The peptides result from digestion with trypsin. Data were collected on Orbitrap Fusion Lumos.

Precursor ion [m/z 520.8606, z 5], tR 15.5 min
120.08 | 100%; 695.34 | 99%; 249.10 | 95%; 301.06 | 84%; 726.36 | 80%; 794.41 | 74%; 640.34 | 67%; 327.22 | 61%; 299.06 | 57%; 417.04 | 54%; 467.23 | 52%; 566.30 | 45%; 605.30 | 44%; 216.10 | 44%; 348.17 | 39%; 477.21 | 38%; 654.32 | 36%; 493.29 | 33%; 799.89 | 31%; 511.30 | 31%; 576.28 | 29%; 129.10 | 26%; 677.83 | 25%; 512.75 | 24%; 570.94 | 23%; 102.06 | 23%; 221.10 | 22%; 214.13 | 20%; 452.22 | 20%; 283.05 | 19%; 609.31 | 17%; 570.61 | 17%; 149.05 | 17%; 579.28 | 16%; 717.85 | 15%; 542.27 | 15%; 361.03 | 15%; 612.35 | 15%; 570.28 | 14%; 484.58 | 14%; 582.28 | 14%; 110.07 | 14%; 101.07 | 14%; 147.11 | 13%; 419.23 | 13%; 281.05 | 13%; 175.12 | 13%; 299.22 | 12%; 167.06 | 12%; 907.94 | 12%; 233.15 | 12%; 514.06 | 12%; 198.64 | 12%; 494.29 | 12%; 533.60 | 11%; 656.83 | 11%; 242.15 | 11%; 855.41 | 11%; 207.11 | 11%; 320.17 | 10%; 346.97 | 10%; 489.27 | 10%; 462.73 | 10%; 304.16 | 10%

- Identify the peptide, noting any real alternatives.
  * GRLPSEFSQFPHGQKGQHYSGQK 99%

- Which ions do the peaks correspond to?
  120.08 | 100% imm. F; 695.34 | 99% n/a; 249.10 | 95% n/a; 301.06 | 84% n/a; 726.36 | 80% y13^2; 794.41 | 74% n/a; 640.34 | 67% b6; 327.22 | 61% b3; 299.06 | 57% n/a; 417.04 | 54% n/a; 467.23 | 52% n/a; 566.30 | 45% b15^3; 605.30 | 44% y16^3; 216.10 | 44% SQ internal; 348.17 | 39% n/a; 477.21 | 38% n/a; 654.32 | 36% y17^3; 493.29 | 33% b5-H2O; 799.89 | 31% y14^2; 511.30 | 31% b5; 576.28 | 29% y15^3; 129.10 | 26% y1-H2O; 677.83 | 25% y12^2; 512.75 | 24% n/a; 570.94 | 23% n/a; 102.06 | 23% imm. E; 221.10 | 22% n/a; 214.13 | 20% b2; 452.22 | 20% y12^3; 283.05 | 19% n/a; 609.31 | 17% y11^2; 570.61 | 17% n/a; 149.05 | 17% n/a; 579.28 | 16% n/a; 717.85 | 15% y13-NH3^2; 542.27 | 15% n/a; 361.03 | 15% n/a; 612.35 | 15% a6; 570.28 | 14% n/a; 484.58 | 14% y13^3; 582.28 | 14% y5; 110.07 | 14% imm. H; 101.07 | 14% imm. Q; 147.11 | 13% y1; 419.23 | 13% y4; 281.05 | 13% n/a; 175.12 | 13% n/a; 299.22 | 12% a3; 167.06 | 12% n/a; 907.94 | 12% n/a; 233.15 | 12% n/a; 514.06 | 12% n/a; 198.64 | 12% n/a; 494.29 | 12% n/a; 533.60 | 11% y14^3; 656.83 | 11% n/a; 242.15 | 11% n/a; 855.41 | 11% y15-NH3^2; 207.11 | 11% n/a; 320.17 | 10% n/a; 346.97 | 10% n/a; 489.27 | 10% n/a; 462.73 | 10% n/a; 304.16 | 10% n/a

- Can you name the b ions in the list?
  b2, b3, b5, b6 and b15.

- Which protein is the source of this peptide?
  Semenogelin-1 (SEMG1, P04279), residues 30 to 52.

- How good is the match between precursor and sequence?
  Calculated m/z 520.8609 implies an error of -0.5 ppm.